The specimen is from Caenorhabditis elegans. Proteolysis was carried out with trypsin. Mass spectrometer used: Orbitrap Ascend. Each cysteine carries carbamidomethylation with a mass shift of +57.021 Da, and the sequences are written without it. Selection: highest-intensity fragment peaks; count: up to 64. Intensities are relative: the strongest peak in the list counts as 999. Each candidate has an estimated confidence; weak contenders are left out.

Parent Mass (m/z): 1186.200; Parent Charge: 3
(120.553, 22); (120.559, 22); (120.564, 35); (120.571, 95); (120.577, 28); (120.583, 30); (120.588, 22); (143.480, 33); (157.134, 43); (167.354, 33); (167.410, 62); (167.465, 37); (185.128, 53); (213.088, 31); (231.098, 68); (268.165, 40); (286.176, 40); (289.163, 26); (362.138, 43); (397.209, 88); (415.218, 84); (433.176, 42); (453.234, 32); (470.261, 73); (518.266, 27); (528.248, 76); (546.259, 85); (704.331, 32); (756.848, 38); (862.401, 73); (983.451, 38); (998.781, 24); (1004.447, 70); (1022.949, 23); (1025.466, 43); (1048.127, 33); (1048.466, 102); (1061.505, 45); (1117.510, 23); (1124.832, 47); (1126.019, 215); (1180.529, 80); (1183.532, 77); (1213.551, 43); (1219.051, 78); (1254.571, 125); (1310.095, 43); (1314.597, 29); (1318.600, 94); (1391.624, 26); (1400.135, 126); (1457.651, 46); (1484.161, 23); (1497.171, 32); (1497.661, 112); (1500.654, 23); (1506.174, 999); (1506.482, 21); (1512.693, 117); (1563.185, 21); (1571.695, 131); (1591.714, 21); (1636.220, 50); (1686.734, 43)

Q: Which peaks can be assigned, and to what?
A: 1506.174 y27++ | 1126.019 y20++ | 1571.695 y28++ | 1400.135 y25++ | 1254.571 y23++ | 1512.693 y14 | 1497.661 y27-NH3++ | 1318.600 y24++ | 397.209 b4-H2O | 546.259 b5 | 415.218 b4 | 1180.529 p-NH3+++ | 1219.051 y22++ | 1183.532 y21++ | 528.248 b5-H2O | 862.401 y8 | 231.098 int(TE) | 185.128 b2 | 1636.220 y29++ | 1124.832 y30+++ | 1457.651 y26++ | 1061.505 y19++ | 157.134 a2 | 1025.466 y9 | 1213.551 y11 | 1310.095 y24-NH3++ | 1686.734 y30++ | 362.138 int(TEM) | 268.165 b3-H2O | 286.176 b3 | 983.451 y18++ | 756.848 y14++ | 704.331 y6 | 1497.171 y27-H2O++ | 213.088 int(PD) | 1314.597 y12 | 518.266 a5 | 1391.624 y25-NH3++ | 289.163 y2 | 1117.510 y20-NH3++ | 1022.949 b18++ | 1563.185 y28-NH3++ | 1591.714 b14

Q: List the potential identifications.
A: ALTEMPDYQAADERPNNQPTTSTYGTANTENR
Match confidence: almost certain